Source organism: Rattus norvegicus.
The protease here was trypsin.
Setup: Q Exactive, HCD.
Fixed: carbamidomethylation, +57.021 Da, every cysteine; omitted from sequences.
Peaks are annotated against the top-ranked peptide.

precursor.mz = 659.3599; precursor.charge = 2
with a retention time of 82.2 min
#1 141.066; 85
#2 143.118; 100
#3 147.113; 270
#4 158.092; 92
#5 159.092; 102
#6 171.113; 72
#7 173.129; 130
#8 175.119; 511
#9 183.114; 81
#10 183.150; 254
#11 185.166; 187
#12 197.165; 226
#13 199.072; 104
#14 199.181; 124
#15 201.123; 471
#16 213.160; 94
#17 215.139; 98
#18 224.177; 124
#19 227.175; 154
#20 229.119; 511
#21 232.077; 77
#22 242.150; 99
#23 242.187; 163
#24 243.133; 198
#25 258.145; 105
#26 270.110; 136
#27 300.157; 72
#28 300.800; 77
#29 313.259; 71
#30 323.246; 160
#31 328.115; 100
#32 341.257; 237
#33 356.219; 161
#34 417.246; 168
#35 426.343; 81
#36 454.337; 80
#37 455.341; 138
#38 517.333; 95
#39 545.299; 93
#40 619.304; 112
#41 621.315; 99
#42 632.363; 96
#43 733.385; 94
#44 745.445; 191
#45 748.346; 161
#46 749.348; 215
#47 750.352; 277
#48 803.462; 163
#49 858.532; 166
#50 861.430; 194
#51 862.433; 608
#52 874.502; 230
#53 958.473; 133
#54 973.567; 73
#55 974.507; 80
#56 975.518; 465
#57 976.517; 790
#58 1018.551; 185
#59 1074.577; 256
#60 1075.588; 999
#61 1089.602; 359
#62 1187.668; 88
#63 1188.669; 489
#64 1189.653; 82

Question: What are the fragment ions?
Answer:
* 147.113 = y1 +K
* 517.333 = y4 +KLE
* 632.363 = y5 +D
* 745.445 = y6 +L
* 858.532 = y7 +L
* 1018.551 = y8 +C
* 1089.602 = y9 +A
* 545.299 = y9^2
* 229.119 = b2 +VE
* 300.157 = b3 +A
* 258.145 = y2-H2O
* 201.123 = a2

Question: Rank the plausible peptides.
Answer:
1. VEACLLDKLEK	secure, 99%